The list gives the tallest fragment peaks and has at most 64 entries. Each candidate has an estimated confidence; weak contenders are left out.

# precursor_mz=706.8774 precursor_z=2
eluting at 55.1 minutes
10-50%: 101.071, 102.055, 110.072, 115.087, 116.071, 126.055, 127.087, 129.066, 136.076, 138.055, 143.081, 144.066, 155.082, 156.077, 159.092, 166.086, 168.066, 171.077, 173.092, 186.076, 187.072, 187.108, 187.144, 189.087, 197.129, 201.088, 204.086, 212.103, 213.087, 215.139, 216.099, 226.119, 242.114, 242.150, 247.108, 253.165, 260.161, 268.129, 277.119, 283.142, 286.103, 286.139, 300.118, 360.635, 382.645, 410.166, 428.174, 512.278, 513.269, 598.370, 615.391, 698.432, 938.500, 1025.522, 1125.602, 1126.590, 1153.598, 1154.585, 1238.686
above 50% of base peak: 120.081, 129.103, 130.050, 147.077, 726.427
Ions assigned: 147.077 is y1 | 726.427 is b6 | 130.050 is y1-NH3 | 101.071 is imm Q | 260.161 is y2 | 938.500 is b8 | 698.432 is a6 | 1153.598 is b10 | 1125.602 is a10 | 598.370 is b5 | 300.118 is internal PDS | 129.066 is y1-H2O | 253.165 is b2-NH3 | 513.269 is b9++ | 242.150 is y2-H2O
Likeliest peptide: LRTLNQPDSQLQ
Est. probability: 0.99
Calculated monoisotopic mass: 1411.7419 Da
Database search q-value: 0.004
Source protein: Alpha-1-antitrypsin (SERPINA1, P01009)
Measured neutral mass: 1411.740 Da

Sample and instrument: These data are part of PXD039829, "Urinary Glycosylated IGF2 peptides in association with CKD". Material from Homo sapiens was analysed. The sample: material: urine; method: CE-MS/MS, Orbitrap Velos, positive mode, HCD. Prep note: protease digestion skipped.